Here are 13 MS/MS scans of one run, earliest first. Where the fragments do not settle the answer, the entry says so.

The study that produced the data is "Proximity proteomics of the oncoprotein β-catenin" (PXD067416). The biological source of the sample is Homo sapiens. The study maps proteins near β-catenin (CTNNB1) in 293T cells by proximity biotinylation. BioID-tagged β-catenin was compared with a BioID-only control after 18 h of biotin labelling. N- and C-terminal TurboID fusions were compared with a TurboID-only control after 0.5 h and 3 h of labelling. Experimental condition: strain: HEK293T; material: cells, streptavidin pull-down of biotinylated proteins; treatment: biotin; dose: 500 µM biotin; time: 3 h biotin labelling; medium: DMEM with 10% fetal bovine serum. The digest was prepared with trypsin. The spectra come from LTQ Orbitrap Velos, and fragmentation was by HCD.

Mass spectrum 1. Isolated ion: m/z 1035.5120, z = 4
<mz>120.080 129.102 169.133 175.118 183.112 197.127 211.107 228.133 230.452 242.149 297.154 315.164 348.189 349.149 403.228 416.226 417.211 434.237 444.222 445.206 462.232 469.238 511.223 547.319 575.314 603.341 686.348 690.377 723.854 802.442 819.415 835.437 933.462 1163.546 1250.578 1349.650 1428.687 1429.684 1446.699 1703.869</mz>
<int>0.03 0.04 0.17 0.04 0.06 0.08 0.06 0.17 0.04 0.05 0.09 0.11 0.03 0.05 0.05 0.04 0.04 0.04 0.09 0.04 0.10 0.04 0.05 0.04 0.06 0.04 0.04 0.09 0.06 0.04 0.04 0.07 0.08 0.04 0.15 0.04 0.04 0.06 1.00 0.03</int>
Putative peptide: LNSFIQVDAPDQKGTEIKPGQNNPVPVSETNESSIVER at M+2
ID confidence: 0.30
Alternative assignments: LNSFIQVDAPDQKGTEIKPGQN(deam)NPVPVSETNESSIVER at M+1 - 0.25; LNSFIQVDAPDQKGTEIKPGQNN(deam)PVPVSETNESSIVER at M+1 - 0.20; LNSFIQVDAPDQKGTEIKPGQ(deam)NNPVPVSETNESSIVER at M+1 - 0.05; something unlisted - 0.20
The extra dalton could be deamidation or an isotope peak.
Labelled peaks (best match): 120.080 immonium F; 169.133 int. PV-CO; 175.118 y1; 197.127 int. PV; 211.107 b2-NH3; 228.133 b2; 242.149 int. IQ; 297.154 b3-H2O; 315.164 b3; 348.189 int. SFI; 349.149 int. NSF; 403.228 y3; 434.237 a4; 444.222 b4-H2O; 445.206 b4-NH3; 462.232 b4; 469.238 int. PDQK; 511.223 int. PGQNN; 547.319 a5; 575.314 b5; 603.341 y5; 686.348 b6-NH3; 690.377 y6; 723.854 y13^2+; 802.442 b7; 819.415 y7; 933.462 y8; 1163.546 y10; 1250.578 y11; 1349.650 y12; 1428.687 y13-H2O; 1429.684 y13-NH3; 1446.699 y13

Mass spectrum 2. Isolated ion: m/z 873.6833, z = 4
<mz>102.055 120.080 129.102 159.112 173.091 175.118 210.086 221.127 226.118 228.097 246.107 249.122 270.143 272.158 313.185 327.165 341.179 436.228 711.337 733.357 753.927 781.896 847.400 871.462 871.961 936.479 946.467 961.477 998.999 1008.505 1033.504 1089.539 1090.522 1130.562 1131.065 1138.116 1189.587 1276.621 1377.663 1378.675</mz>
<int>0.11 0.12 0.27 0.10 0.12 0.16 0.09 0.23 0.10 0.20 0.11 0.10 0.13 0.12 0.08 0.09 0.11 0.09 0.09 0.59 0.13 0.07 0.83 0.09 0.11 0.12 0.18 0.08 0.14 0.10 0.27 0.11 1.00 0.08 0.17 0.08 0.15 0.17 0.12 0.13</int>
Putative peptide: KLKTEQ(deam)GGAHFSVSSLAEGSVTSVGSVNPAENFR
ID confidence: 0.50
Alternative assignments: KLKTEQGGAHFSVSSLAEGSVTSVGSVNPAENFR at M+1 - 0.20; something unlisted - 0.30
The extra dalton could be deamidation or an isotope peak.
Labelled peaks (best match): 102.055 immonium E; 120.080 immonium F; 175.118 y1; 272.158 int. SLA; 436.228 y3; 733.357 y6; 847.400 y7; 871.961 b17^2+; 936.479 b18^2+; 946.467 y8; 1008.505 b20^2+; 1033.504 y9; 1090.522 y10; 1189.587 y11; 1276.621 y12; 1377.663 y13; 1378.675 y13 M+1

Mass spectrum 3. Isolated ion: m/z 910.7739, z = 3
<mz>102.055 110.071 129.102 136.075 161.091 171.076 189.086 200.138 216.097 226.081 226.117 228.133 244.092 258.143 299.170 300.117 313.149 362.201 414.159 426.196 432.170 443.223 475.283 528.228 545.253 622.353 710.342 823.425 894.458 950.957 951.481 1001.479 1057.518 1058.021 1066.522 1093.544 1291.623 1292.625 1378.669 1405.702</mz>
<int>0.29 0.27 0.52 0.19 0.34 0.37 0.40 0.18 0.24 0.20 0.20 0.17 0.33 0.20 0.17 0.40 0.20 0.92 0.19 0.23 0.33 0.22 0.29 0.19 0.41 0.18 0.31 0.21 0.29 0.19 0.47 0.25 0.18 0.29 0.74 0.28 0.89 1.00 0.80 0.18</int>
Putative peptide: TSENLALTGVDHSLPQ(deam)DGSNAFISQK
ID confidence: 0.85
Alternative assignments: something unlisted - 0.15
Molecular formula: C116H184N32O44
Backbone bonds with an ion: 14 of 25
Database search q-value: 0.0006
Labelled peaks: 102.055 immonium E; 110.071 immonium H; 129.102 y1-H2O; 161.091 a2; 171.076 b2-H2O; 189.086 b2; 200.138 int. NL-CO; 216.097 int. SQ; 226.081 int. EN-H2O; 228.133 int. NL; 244.092 int. EN; 258.143 y2-NH3; 299.170 int. NLA; 300.117 b3-H2O; 362.201 y3; 414.159 b4-H2O; 432.170 b4; 475.283 y4; 528.228 b5-NH3; 545.253 b5; 622.353 y5; 894.458 y8; 950.957 y18^2+; 951.481 y9; 1001.479 y19^2+; 1058.021 y20^2+; 1066.522 y10; 1093.544 y21^2+; 1292.625 y12; 1405.702 y13

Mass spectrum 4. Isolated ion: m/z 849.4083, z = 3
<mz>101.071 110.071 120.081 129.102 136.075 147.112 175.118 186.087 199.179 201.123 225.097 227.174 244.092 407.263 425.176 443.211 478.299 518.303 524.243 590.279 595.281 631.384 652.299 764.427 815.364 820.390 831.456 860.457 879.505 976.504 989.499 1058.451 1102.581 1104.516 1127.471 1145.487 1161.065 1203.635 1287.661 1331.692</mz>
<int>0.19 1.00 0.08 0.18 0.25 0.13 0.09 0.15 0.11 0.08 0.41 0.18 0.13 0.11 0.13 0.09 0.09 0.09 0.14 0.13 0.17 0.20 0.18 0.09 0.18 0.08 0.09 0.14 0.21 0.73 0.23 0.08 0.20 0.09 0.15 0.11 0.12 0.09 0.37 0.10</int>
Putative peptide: HSAEVAGYQDSIGQLENDLRNTK at M+1
ID confidence: 0.90
Molecular formula: C106H169N33O40
Backbone bonds with an ion: 15 of 22
Labelled peaks: 101.071 immonium Q; 110.071 immonium H; 129.102 y1-H2O; 136.075 immonium Y; 147.112 y1; 186.087 int. GQ; 201.123 int. SI; 225.097 b2; 244.092 int. QD; 425.176 b4; 518.303 y4; 524.243 b5; 595.281 b6; 631.384 y5; 652.299 b7; 815.364 b8; 860.457 y7; 989.499 y8; 1058.451 b10; 1102.581 y9; 1127.471 b11-H2O; 1145.487 b11; 1161.065 y21^2+; 1287.661 y11

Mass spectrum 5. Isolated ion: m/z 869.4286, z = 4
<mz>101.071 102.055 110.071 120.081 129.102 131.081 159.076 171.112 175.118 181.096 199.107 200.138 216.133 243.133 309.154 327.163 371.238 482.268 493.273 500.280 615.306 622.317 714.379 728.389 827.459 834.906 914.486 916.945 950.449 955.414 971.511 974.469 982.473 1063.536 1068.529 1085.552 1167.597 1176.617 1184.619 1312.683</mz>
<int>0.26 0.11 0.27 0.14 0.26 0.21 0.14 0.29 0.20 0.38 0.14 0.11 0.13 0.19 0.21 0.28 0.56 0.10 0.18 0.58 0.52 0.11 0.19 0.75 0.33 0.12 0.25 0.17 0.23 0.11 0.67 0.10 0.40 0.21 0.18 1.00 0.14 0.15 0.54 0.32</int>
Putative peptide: IEIHEQEAILHNFSSTNPTQVNGSVIDEPVR at M+1
ID confidence: 0.70
Alternative assignments: IEIHEQEAILHNFSSTN(deam)PTQVNGSVIDEPVR - 0.10; IEIHEQEAILHNFSSTNPTQ(deam)VNGSVIDEPVR - 0.05; something unlisted - 0.15
Labelled peaks (best match): 101.071 immonium Q; 102.055 immonium E; 110.071 immonium H; 120.081 immonium F; 171.112 int. PT-CO; 175.118 y1; 181.096 int. PT-H2O; 199.107 int. PT; 243.133 b2; 309.154 int. PTQ-H2O; 327.163 int. PTQ; 371.238 y3; 482.268 y4-H2O; 493.273 b4; 500.280 y4; 615.306 y5; 622.317 b5; 728.389 y6; 827.459 y7; 914.486 y8; 916.945 b16-NH3^2+; 950.449 b8; 971.511 y9; 982.473 b17^2+; 1063.536 b9; 1068.529 y10-NH3; 1085.552 y10; 1167.597 y11-NH3; 1176.617 b10; 1184.619 y11; 1312.683 y12

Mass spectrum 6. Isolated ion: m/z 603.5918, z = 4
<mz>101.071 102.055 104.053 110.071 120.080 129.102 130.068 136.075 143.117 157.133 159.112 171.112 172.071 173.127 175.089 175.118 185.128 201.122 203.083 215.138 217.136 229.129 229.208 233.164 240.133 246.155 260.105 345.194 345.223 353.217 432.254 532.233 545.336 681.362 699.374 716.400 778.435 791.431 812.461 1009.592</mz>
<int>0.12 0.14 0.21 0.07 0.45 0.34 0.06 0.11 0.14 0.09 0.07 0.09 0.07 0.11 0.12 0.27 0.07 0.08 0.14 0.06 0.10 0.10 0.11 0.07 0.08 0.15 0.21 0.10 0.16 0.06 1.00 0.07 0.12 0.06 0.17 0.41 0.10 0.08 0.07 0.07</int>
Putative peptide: MAGLEAQKRPLMLAALNGLSVAR at M+1
ID confidence: 0.85
Alternative assignments: something unlisted - 0.15
Molecular formula: C104H184N32O29S2
Backbone bonds with an ion: 9 of 22
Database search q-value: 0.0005
Labelled peaks: 101.071 immonium Q; 102.055 immonium E; 104.053 immonium M; 143.117 int. GL-CO; 157.133 int. LA-CO; 171.112 int. GL; 172.071 int. NG; 173.127 int. LS-CO; 175.089 a2; 175.118 y1; 185.128 int. LA; 201.122 int. LS; 203.083 b2; 229.129 y2-NH3; 246.155 y2; 260.105 b3; 345.223 y3; 432.254 y4; 545.336 y5; 699.374 y7-NH3; 716.400 y7; 791.431 b15^2+; 812.461 y8-NH3

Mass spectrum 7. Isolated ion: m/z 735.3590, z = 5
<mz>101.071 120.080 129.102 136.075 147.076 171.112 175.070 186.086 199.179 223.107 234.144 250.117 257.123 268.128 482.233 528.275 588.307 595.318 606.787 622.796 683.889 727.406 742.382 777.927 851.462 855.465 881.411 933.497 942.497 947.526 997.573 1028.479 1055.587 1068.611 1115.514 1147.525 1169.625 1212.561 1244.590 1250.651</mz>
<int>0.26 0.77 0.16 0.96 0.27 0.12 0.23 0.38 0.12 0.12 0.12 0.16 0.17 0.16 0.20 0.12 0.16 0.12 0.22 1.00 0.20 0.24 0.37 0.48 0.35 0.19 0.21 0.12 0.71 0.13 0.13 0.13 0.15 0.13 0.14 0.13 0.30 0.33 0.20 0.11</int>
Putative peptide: SSGGSGGGPLSHFYSGSPTSYFTSGLQAGLKQSHLSK at M+1
ID confidence: 0.90
Molecular formula: C161H243N45O54
Backbone bonds with an ion: 8 of 36
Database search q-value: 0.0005
Labelled peaks: 101.071 immonium Q; 120.080 immonium F; 129.102 y1-H2O; 136.075 immonium Y; 147.076 a2; 175.070 b2; 234.144 y2; 257.123 int. QAG; 683.889 y13^2+; 727.406 y14^2+; 777.927 y15^2+; 851.462 y16^2+; 997.573 y9; 1068.611 y10

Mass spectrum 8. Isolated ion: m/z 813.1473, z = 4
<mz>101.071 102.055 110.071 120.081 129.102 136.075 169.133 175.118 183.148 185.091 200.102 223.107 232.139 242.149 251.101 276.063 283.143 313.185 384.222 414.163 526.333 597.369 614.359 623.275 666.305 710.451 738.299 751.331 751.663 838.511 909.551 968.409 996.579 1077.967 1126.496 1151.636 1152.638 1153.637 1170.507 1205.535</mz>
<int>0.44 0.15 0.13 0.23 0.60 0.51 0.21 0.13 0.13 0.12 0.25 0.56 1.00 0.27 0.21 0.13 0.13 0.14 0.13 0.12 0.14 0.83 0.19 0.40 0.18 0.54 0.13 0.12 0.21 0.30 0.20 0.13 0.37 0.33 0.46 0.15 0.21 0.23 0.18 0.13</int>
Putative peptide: KVQVAALQASPPLDQDDRAFEVMDEFDGR at M+2
ID confidence: 0.90
Molecular formula: C140H219N39O48S
Backbone bonds with an ion: 12 of 28
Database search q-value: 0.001
Labelled peaks: 101.071 immonium Q; 102.055 immonium E; 120.081 immonium F; 175.118 y1; 185.091 int. SP; 200.102 int. QA; 232.139 y2; 242.149 int. LQ; 313.185 int. ALQ; 384.222 int. AALQ; 526.333 b5; 597.369 b6; 623.275 y5; 666.305 int. PPLDQD; 710.451 b7; 738.299 y6; 751.331 y19^3+; 751.663 y19^3+ M+1; 838.511 b8; 909.551 b9; 968.409 y8; 996.579 b10; 1077.967 y18^2+; 1126.496 y19^2+; 1205.535 y21^2+

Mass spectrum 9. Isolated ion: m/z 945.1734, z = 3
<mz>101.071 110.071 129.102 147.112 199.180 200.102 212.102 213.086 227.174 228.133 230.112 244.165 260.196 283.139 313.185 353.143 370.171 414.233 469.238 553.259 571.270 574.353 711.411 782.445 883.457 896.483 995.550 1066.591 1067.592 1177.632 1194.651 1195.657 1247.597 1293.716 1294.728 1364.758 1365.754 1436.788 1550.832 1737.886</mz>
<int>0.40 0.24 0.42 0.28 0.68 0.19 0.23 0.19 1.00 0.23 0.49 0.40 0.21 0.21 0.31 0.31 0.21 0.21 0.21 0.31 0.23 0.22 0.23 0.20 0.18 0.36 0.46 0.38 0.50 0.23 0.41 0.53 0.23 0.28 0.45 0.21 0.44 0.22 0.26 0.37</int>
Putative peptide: QTASVTLQAIAAQN(deam)AAVQAVNAHSNILK
ID confidence: 0.30
Alternative assignments: QTASVTLQAIAAQNAAVQAVNAHSNILK at M+1 - 0.30; QTASVTLQAIAAQNAAVQ(deam)AVNAHSNILK - 0.15; QTASVTLQ(deam)AIAAQNAAVQAVNAHSNILK - 0.05; something unlisted - 0.20
Labelled peaks (best match): 101.071 a1; 110.071 immonium H; 129.102 y1-H2O; 147.112 y1; 199.180 int. IL-CO; 200.102 int. QA; 212.102 b2-H2O; 213.086 b2-NH3; 227.174 int. IL; 228.133 int. VQ; 230.112 b2; 244.165 y4^2+; 260.196 y2; 283.139 b3-H2O; 313.185 int. LQA; 370.171 b4-H2O; 414.233 int. TLQA; 469.238 b5-H2O; 571.270 b6-NH3; 574.353 y5; 711.411 y6; 782.445 y7; 896.483 y8; 995.550 y9; 1066.591 y10; 1067.592 y10 M+1; 1177.632 y11-NH3; 1194.651 y11; 1195.657 y11 M+1; 1293.716 y12; 1364.758 y13; 1550.832 y15

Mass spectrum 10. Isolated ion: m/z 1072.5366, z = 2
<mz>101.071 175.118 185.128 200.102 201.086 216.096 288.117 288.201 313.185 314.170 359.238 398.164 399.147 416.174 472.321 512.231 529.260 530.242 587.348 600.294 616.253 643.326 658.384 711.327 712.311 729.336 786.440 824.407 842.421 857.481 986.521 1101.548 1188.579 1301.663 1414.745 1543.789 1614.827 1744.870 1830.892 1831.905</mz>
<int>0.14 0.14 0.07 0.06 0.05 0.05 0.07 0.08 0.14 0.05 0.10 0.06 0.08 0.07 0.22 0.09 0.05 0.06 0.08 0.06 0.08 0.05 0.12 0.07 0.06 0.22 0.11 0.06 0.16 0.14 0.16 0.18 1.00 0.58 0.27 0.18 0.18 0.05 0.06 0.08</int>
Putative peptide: IAQSEAELISDEAQADLALR at M+1
ID confidence: 0.90
Molecular formula: C90H151N25O35
Backbone bonds with an ion: 17 of 19
Labelled peaks: 101.071 immonium Q; 175.118 y1; 185.128 b2; 200.102 int. AQ; 201.086 int. EA; 216.096 int. QS; 288.117 int. SEA; 288.201 y2; 313.185 b3; 314.170 int. AEL; 359.238 y3; 416.174 int. AQSE; 472.321 y4; 512.231 b5-NH3; 529.260 b5; 587.348 y5; 600.294 b6; 658.384 y6; 711.327 b7-H2O; 712.311 b7-NH3; 729.336 b7; 786.440 y7; 824.407 b8-H2O; 842.421 b8; 857.481 y8; 986.521 y9; 1101.548 y10; 1188.579 y11; 1301.663 y12; 1414.745 y13; 1543.789 y14; 1614.827 y15; 1830.892 y17; 1831.905 y17 M+1

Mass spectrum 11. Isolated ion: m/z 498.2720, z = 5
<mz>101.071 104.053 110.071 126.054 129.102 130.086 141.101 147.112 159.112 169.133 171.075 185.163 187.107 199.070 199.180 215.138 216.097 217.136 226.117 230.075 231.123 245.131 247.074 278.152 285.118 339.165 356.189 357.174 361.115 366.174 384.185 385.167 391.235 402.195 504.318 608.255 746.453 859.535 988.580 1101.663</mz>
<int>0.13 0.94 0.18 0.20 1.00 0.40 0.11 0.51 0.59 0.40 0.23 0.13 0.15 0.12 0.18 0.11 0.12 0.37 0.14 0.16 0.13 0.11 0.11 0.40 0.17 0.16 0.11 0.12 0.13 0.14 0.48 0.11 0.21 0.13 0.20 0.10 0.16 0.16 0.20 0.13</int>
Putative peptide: QSSVLMDNMKHLLELNKLIMK at M+2
ID confidence: 0.90
Alternative assignments: QSSVLMDN(deam)MKHLLELNKLIMK at M+1 - 0.10
The extra dalton could be deamidation or an isotope peak.
Molecular formula: C108H189N29O31S3
Backbone bonds with an ion: 10 of 20
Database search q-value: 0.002
Labelled peaks (best match): 101.071 a1; 104.053 immonium M; 110.071 immonium H; 129.102 y1-H2O; 130.086 y1-NH3; 147.112 y1; 159.112 int. SV-CO; 187.107 int. SV; 199.070 b2-NH3; 216.097 b2; 217.136 int. LM-CO; 230.075 int. DN; 245.131 int. LM; 247.074 int. MD; 278.152 y2; 285.118 b3-H2O; 339.165 int. ELN-H2O; 357.174 int. ELN; 361.115 int. MDN; 384.185 b4-H2O; 385.167 b4-NH3; 391.235 y3; 402.195 b4; 504.318 y4; 746.453 y6; 859.535 y7; 988.580 y8; 1101.663 y9

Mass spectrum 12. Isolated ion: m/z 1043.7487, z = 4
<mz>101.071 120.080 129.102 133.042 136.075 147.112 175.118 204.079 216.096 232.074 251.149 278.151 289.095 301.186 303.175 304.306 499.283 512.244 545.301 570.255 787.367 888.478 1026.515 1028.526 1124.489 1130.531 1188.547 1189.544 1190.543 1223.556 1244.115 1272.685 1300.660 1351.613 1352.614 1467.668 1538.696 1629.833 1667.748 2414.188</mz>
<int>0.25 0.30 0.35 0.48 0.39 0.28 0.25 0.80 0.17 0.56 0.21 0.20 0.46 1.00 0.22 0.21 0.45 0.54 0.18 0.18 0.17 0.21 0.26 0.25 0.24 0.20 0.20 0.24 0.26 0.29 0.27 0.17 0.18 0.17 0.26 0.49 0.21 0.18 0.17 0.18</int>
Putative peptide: SSSHLPANSQDVQGYITN(deam)QSPESIVEEAQGKLTELEQR at M+1
ID confidence: 0.70
Alternative assignments: SSSHLPANSQDVQGYITNQ(deam)SPESIVEEAQGKLTELEQR at M+1 - 0.15; SSSHLPANSQDVQGYITNQSPESIVEEAQGKLTELEQR at M+2 - 0.05
The extra dalton could be deamidation or an isotope peak.
Labelled peaks (best match): 101.071 immonium Q; 136.075 immonium Y; 175.118 y1; 303.175 y2; 512.244 b5; 545.301 y4; 888.478 y7; 1028.526 y18^2+; 1124.489 b11; 1223.556 b12; 1244.115 y22^2+; 1272.685 y11; 1300.660 y23^2+; 1351.613 b13; 1352.614 b13 M+1; 1629.833 y14; 1667.748 b16-NH3

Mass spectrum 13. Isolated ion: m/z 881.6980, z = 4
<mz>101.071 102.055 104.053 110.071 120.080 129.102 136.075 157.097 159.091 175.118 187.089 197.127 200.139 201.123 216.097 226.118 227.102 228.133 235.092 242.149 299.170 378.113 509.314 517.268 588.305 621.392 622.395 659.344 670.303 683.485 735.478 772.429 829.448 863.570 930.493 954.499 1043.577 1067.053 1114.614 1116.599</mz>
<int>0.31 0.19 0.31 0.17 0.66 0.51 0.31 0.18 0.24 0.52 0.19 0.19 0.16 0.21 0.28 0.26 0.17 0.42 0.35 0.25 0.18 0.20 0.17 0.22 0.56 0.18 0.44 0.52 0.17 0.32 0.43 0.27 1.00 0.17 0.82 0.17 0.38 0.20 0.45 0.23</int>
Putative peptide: MMDEFEVNIHVPAPELQSDIIAITGLAANLDR at M+1
ID confidence: 0.75
Alternative assignments: MMDEFEVN(deam)IHVPAPELQSDIIAITGLAANLDR - 0.10; something unlisted - 0.15
The extra dalton could be deamidation or an isotope peak.
Labelled peaks (best match): 101.071 immonium Q; 102.055 immonium E; 104.053 immonium M; 110.071 immonium H; 120.080 immonium F; 175.118 y1; 197.127 int. VP; 200.139 int. NI-CO; 216.097 int. QS; 227.102 int. PE; 228.133 int. NI; 235.092 a2; 242.149 int. LQ; 299.170 int. ANL; 378.113 b3; 517.268 y4; 588.305 y5; 659.344 y6; 670.303 int. PELQSD; 772.429 y7; 829.448 y8; 930.493 y9; 1043.577 y10; 1114.614 y11